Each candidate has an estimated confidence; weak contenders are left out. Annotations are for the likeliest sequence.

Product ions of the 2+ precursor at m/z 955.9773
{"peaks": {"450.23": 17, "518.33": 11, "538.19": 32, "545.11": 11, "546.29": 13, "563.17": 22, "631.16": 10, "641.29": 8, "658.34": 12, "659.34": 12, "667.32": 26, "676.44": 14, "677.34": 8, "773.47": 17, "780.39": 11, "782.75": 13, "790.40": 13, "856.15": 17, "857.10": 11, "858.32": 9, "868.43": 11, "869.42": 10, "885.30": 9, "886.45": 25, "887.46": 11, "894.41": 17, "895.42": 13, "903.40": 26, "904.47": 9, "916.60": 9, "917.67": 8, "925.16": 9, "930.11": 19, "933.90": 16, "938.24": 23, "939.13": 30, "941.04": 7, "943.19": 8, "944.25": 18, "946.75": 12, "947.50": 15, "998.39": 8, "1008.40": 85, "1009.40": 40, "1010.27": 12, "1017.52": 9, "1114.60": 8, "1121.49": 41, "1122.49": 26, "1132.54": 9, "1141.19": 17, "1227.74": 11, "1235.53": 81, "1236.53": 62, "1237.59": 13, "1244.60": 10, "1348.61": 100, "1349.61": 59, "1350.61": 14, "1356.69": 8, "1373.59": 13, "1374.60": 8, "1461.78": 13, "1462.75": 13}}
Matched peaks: 450.23 b(4); 538.19 y(4); 546.29 b(5)-NH3; 563.17 b(5); 658.34 b(6)-H2O; 667.32 y(5); 676.44 b(6); 677.34 b(6)+i; 780.39 y(6); 790.40 b(7); 886.45 b(8)-NH3; 887.46 b(8)-NH3+i; 894.41 y(7); 903.40 b(8); 904.47 b(8)+i; 1008.40 y(8); 1009.40 y(8)+i; 1017.52 b(9); 1121.49 y(9); 1122.49 y(9)+i; 1235.53 y(10); 1236.53 y(10)+i; 1244.60 b(11); 1348.61 y(11); 1349.61 y(11)+i; 1356.69 b(12)-NH3; 1373.59 b(12); 1374.60 b(12)+i; 1461.78 y(12); 1462.75 y(12)+i
What it could be:
1. YTNAILNINNLEFEDK, 99%
PTMs: none
Molecular formula: C85H131N21O29
Monoisotopic mass: 1909.9422 Da
Intensity explained: 66%
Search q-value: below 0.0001
Observed mass: 1909.940 Da
Stretches of unproven order: Y1-A4, F13-K16

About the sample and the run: The sample was obtained from Magallana gigas. Experimental condition: material: gill mitochondria; extract: phosphoprotein-enriched mitochondrial proteins. Proteolysis was carried out with trypsin. MS2 resolution: low (0.5 m/z tolerance).